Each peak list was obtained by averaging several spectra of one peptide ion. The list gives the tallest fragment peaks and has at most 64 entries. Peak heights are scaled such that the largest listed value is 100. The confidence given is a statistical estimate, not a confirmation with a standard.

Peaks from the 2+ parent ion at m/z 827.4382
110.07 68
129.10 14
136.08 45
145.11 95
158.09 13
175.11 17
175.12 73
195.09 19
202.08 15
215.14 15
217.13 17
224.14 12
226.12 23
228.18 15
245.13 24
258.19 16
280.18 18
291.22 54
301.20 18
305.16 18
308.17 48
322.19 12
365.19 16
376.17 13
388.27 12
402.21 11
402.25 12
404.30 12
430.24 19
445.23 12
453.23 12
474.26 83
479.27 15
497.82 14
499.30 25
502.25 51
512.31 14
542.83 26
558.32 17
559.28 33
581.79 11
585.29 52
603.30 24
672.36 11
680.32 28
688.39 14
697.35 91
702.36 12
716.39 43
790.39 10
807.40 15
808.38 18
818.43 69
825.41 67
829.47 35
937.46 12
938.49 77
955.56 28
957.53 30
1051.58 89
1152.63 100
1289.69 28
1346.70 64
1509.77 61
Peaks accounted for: imm H 110.07; imm Y 136.08; cleaved tag 145.11; y1-NH3 158.09; y1 175.12; int. GH 195.09; int. TL 215.14; int. PF-CO 217.13; int. QP 226.12; int. PF 245.13; a1 280.18; y2-NH3 305.16; b1 308.17; y2 322.19; b2 365.19; int. PFM 376.17; y3 453.23; a3 474.26; b7++ 479.27; b3 502.25; b4-H2O 585.29; b4 603.30; y5-NH3 680.32; a5 688.39; y5 697.35; b5 716.39; y6-NH3 808.38; prec-H2O++ 818.43; y6 825.41; b6 829.47; y7 938.49; b7 957.53; y8 1051.58; y9 1152.63; y10 1289.69; y11 1346.70
Best match: [+144.1021]-YGHTLIQPFMFR - almost certain
Molecular formula: C76[13C]3H116N19[15N]O17S
Theoretical neutral mass: 1652.8619 Da
Cleavages seen: 10 of 11
Order taken from the database: P8-F9

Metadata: The specimen is from Plasmodium falciparum. Note that fragmentation was by HCD.